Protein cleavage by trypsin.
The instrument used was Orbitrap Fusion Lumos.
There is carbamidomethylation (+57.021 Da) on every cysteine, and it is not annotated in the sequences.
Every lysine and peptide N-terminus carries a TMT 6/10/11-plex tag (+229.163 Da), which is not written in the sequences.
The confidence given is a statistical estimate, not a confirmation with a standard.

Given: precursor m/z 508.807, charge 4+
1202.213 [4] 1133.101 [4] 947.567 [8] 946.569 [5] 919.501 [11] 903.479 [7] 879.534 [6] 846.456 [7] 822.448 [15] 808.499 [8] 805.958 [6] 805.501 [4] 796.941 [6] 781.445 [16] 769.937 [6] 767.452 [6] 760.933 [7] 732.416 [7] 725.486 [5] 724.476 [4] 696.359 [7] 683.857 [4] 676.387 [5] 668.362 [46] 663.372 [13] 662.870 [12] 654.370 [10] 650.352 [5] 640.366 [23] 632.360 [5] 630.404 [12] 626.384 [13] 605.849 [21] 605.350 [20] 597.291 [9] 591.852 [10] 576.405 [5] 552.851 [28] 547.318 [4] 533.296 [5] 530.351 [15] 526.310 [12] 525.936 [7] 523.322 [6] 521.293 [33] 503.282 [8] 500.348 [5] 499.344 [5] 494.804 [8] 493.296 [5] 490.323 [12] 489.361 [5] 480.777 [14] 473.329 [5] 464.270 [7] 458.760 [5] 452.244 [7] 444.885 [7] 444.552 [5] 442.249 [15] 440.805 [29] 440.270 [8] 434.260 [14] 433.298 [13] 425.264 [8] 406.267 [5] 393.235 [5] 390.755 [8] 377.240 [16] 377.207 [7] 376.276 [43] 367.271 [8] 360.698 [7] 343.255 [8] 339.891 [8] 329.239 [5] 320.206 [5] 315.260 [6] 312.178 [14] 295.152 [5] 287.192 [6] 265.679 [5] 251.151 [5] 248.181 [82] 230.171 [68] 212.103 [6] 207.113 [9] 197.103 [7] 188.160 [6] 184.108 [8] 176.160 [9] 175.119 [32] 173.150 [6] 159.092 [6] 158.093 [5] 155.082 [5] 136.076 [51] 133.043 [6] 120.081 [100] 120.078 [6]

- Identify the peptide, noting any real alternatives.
  GFSFLFSHFKK
Est. probability: 99%

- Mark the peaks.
  120.081 [immonium F] | 230.171 [whole tag] | 287.192 [b1] | 339.891 [y4^3] | 367.271 [y2^2] | 376.276 [y1] | 406.267 [a2] | 434.260 [b2] | 440.805 [y3^2] | 493.296 [a3] | 503.282 [b3-H2O] | 521.293 [b3] | 552.851 [y5^2] | 626.384 [y6^2] | 640.366 [a4] | 668.362 [b4] | 781.445 [b5]

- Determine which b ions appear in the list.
  b1, b2, b3, b4 and b5.

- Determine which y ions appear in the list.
  y1, y2, y3, y4, y5 and y6.